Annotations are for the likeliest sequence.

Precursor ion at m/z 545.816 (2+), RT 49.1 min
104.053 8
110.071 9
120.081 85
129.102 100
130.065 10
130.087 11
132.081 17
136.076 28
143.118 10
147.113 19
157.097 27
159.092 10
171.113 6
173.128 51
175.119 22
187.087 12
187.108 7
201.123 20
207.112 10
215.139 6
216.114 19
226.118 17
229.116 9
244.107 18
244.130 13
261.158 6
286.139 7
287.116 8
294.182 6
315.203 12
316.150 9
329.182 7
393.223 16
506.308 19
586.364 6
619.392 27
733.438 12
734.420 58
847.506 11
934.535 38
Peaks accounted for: y1 +R at 175.119; y3 +FA at 393.223; y4 +L at 506.308; y5 +L at 619.392; y6 +D at 734.420; y7 +I at 847.506; y8 +S at 934.535; b2 +GV at 157.097; b3 +S at 244.130; b3-H2O at 226.118; a2 at 129.102; internal-SI-CO at 173.128; internal-VS at 187.108; internal-SI at 201.123; internal-ID at 229.116; internal-LF at 261.158; internal-SID at 316.150; immonium F at 120.081
Peptide candidates:
1. GVSIDLLFAR, probability 99%
Mods: none | Explained intensity: 68% | Bonds covered: 7 of 9 | Protein match: polynucleotide adenylyltransferase (PCOR1329_LOCUS76375, A0ABN9XJC3) | Residues: 3-12 | Measured neutral mass: 1089.617 Da | Order not shown by the fragments: G1-V2, F8-A9

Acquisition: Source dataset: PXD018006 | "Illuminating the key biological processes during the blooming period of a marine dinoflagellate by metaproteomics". Organism of origin: Prorocentrum donghaiense. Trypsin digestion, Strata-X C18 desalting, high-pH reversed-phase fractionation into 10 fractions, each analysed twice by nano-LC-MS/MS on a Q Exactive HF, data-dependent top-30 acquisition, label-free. Experimental condition: material: cells (field phytoplankton); setting: coastal sea, dinoflagellate bloom area; extract: tryptic peptides, high-pH reversed-phase fraction. The proteins had been digested by trypsin. Note that the data were acquired on Q Exactive HF with HCD fragmentation.